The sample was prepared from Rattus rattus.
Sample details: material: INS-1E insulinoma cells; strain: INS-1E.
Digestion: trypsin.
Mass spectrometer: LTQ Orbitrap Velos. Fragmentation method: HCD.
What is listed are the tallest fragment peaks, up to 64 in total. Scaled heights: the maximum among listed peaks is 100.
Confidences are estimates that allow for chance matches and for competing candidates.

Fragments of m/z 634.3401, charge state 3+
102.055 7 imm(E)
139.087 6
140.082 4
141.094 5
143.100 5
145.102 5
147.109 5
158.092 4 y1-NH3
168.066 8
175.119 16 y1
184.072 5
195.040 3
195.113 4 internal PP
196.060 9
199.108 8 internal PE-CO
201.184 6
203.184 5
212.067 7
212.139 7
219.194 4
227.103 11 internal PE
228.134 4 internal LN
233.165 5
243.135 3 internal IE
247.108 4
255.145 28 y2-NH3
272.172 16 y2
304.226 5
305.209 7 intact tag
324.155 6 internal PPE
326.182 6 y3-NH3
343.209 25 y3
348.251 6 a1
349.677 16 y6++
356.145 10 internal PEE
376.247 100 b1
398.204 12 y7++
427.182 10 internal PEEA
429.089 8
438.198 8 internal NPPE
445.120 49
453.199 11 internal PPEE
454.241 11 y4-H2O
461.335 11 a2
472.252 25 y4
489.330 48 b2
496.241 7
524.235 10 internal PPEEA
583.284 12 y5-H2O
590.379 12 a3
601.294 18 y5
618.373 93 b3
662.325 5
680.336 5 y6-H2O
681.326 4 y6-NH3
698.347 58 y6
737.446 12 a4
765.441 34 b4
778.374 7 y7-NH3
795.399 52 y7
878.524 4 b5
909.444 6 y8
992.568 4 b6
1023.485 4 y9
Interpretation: [+304.2054]-AIEFLNNPPEEAPR (confidence 0.99)
Elemental formula: C78[13C]7H133N22[15N]O26 | Calculated mass: 1899.9997 Da | Mass error: -0.7 ppm | Share of listed intensity explained: 82% | Backbone bonds with an ion: 13 of 13 | Neutral mass: 1899.998 Da | Residues whose order the peaks leave open: none